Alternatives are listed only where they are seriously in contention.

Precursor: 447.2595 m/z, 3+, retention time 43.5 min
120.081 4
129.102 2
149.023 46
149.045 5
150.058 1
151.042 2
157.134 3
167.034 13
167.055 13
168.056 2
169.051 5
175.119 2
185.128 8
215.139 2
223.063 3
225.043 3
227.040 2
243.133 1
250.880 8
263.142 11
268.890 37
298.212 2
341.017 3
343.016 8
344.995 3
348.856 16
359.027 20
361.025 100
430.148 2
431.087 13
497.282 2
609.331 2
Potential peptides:
  IEYILVPEHVK	uncertain, 60%
Peak labels:
mz,ion
609.331,y5
129.102,y1-H2O
215.139,a2
243.133,b2

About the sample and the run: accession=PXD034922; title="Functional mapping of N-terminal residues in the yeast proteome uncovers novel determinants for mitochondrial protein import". Taxonomy: Saccharomyces cerevisiae. Conditions of this sample: strain: BY4741; material: cells; genotype: NAT3-protein A tagged; treatment: bait Nat3p (NatB); extract: IgG affinity purification of translating ribosomes (sel-TRAP). Protein cleavage by trypsin. MS/MS on Q Exactive, fragmentation by HCD.